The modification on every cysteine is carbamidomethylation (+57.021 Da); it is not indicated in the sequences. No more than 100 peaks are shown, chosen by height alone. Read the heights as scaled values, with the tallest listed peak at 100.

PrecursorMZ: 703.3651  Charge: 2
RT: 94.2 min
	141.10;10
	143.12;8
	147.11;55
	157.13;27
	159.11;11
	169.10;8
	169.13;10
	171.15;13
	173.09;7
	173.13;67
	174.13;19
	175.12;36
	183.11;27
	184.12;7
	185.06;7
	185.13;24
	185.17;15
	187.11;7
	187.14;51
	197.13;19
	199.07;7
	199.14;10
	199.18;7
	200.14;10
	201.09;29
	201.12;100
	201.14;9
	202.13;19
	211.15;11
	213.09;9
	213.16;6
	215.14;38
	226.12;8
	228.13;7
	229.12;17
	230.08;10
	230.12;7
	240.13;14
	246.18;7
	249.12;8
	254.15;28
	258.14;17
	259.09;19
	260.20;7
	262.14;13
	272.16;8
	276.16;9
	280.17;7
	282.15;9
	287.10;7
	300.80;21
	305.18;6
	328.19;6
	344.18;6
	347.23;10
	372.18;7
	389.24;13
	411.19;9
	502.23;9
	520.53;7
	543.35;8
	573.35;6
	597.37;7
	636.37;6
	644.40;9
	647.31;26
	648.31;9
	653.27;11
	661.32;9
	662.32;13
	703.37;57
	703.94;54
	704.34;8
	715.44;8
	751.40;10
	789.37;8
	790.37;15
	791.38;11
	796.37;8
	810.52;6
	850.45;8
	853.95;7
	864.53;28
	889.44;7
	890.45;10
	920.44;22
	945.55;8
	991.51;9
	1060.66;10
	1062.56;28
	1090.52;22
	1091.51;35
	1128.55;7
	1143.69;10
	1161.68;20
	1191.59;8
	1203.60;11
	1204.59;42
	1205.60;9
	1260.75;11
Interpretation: TLEAM[+15.9949]EAALALEK (99%)
Mass error: -1.0 ppm
Bond coverage: 9 of 12
Measured neutral mass: 1404.716 Da
Peak identities:
147.11	y1 +K
276.16	y2 +E
389.24	y3 +L
573.35	y5 +LA
644.40	y6 +A
715.44	y7 +A
991.51	y9 +M[+15.9949]E
1062.56	y10 +A
1191.59	y11 +E
215.14	b2 +TL
344.18	b3 +E
258.14	y2-H2O
197.13	b2-H2O
187.14	a2
703.37	p++
Likely also present: VVEIRPGLPVTVK, charge 2, m/z 703.94; its peaks: b2 199.14, y2 246.18, b3 328.19, y3 347.23, y5 543.35, b5 597.37, b8 864.53, b10 1060.66

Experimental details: The sample derives from Rattus norvegicus. The sample: strain: Sprague-Dawley; material: liver; treatment: none (standard diet alone); dose: 0 mg/kg body weight; medium: standard diet; time: 12 weeks. Proteins were cut into peptides with trypsin. MS instrument: Q Exactive | fragmentation: HCD.